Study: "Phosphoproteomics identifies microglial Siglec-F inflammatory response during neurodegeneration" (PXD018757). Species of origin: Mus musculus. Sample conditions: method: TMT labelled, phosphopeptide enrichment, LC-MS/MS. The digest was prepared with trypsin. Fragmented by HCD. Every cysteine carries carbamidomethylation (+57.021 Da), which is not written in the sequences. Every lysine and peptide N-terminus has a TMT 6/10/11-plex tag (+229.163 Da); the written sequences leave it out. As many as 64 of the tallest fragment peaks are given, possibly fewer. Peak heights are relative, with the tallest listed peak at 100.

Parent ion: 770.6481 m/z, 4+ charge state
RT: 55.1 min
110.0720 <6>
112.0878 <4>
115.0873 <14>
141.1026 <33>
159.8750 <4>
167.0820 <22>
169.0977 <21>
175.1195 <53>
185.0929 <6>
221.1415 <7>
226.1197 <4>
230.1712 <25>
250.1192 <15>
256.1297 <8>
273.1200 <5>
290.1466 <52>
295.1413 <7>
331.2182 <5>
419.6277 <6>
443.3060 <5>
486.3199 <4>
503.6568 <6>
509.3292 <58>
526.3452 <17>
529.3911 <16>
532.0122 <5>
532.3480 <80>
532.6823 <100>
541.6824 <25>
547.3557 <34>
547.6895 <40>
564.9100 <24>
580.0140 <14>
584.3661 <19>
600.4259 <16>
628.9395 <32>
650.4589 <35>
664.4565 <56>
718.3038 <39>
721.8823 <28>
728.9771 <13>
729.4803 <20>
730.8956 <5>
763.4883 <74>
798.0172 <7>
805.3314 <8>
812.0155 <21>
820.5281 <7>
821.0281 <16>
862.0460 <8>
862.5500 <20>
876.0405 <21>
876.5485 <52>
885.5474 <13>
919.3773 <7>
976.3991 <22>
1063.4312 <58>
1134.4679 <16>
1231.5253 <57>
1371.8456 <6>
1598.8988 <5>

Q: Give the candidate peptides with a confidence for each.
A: KKLAAGAES(+79.97)PQPASGNSPSEDDR [0.99]

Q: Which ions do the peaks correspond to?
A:
112.0878 immonium R-NH3
141.1026 int. PA-CO
167.0820 int. SP-H2O
169.0977 int. PA
175.1195 y1
185.0929 int. SP
226.1197 int. PQ
230.1712 cleaved tag
256.1297 int. PAS
273.1200 y2-NH3
290.1466 y2
419.6277 b6+++
443.3060 b7+++
486.3199 b8+++
529.3911 b3++
564.9100 b4++
600.4259 b5++
628.9395 b6++
664.4565 b7++
718.3038 y6
728.9771 b8++
729.4803 b8++ 13C
763.4883 b9-H3PO4++
805.3314 y7
812.0155 b10-H3PO4++
876.0405 b11-H3PO4++
919.3773 y8
976.3991 y9
1063.4312 y10
1134.4679 y11
1231.5253 y12

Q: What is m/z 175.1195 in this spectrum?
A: The peak at m/z 175.1195 belongs to y1, i.e. the last residue (R), charge 1+.

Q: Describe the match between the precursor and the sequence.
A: theoretical_mz=770.6471; error=+1.3 ppm.

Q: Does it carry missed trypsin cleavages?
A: missed=2; after K1 and K2.

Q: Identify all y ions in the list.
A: y1, y2, y6, y7, y8, y9, y10, y11 and y12.